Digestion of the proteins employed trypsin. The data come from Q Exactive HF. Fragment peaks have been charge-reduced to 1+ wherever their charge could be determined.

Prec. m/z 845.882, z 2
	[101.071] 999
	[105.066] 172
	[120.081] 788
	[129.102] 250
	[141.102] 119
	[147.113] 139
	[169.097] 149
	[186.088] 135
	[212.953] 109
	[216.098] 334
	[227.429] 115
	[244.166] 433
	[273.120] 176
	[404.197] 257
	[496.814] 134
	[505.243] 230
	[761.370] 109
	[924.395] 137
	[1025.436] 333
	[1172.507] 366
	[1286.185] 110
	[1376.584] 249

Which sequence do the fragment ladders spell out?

The precursor's neutral mass is 1689.749 Da, given m/z 845.882 and charge 2+.

From a start of water plus a proton (19.018), the y ions read from the C-terminal end:
y1 147.113: +128.095 = K
y2 244.166: +97.053 = P
y3 404.197: +160.031 = C(+57.02)
y4 505.243: +101.046 = T
y6 761.370: +256.127 = a gap consistent with Q + Q
y7 924.395: +163.025 = M(+31.99)
y8 1025.436: +101.041 = T
y9 1172.507: +147.071 = F
y11 1376.584: +204.077 = a gap (could be F + G, in either order)
Spacing between the final y ion and MH+: 314.17 = a gap (could be K + W, in either order)

Reading, N- to C-terminus: [314.17][204.077]FTM[Dioxidation][256.127]TC[Carbamidomethyl]PK (unresolved stretches are given as masses).

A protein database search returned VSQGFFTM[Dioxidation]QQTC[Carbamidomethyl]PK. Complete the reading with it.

Gap 314.17 -> VSQ (314.159)
Gap 204.077 -> GF (204.090)
Gap 256.127 -> QQ (256.117)
Its calculated mass is 1689.749 Da, and the precursor gives 1689.749.

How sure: 0.90
Assignments:
- 147.11: y1
- 244.17: y2
- 404.20: y3
- 505.24: y4
- 761.37: y6
- 924.40: y7
- 1025.44: y8
- 1172.51: y9
- 1376.58: y11
- 129.10: y1-H2O
- 169.10: b2-H2O
- 186.09: int QG
- 216.10: int SQ
- 273.12: int SQG
- 101.07: immonium Q
- 120.08: immonium F